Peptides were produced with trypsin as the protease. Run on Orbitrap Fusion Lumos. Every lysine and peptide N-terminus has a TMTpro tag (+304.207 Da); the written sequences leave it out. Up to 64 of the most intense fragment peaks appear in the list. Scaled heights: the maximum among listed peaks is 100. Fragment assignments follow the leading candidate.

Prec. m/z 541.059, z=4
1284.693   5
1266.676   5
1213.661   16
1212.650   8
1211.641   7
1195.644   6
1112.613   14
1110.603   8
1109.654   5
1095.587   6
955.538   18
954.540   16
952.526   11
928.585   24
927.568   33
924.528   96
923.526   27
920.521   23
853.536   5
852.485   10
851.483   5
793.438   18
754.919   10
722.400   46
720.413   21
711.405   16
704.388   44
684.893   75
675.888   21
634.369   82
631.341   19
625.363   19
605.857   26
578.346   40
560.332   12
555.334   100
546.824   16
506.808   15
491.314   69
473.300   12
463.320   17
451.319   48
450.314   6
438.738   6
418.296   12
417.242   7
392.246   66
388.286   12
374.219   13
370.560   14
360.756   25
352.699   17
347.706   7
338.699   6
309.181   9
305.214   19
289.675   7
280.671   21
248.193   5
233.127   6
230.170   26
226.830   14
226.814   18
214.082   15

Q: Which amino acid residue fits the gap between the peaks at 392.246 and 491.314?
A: The two peaks differ by 99.068; this matches valine (V), residue mass 99.068.

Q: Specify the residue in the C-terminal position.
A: Residue: lysine (K).

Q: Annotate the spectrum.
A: y1 +K (451.319); y3^2 +LR (360.756); y5^2 +YE (506.808); y6 +P (1109.654); y6^2 (555.334); y6^3 (370.560); y7^2 +T (605.857); y8^2 +G (634.369); y9^2 +T (684.893); y10^2 +A (720.413); b1 +S (392.246); b2 +V (491.314); b3 +S (578.346); b5 +GS (722.400); b6 +A (793.438); y6-17^2 (546.824); y8-18^2 (625.363); y9-18^2 (675.888); y10-18^2 (711.405); y11-18^2 (754.919); b2-18 (473.300); b3-18 (560.332); b5-18 (704.388); a2 (463.320); whole tag (305.214)

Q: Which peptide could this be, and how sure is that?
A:
1. SVSGSATGTPYELRK, secure, 99%

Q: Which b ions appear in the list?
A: b1, b2, b3, b5 and b6.

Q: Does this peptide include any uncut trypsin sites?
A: Missed cleavages: 1; C-terminal to R14.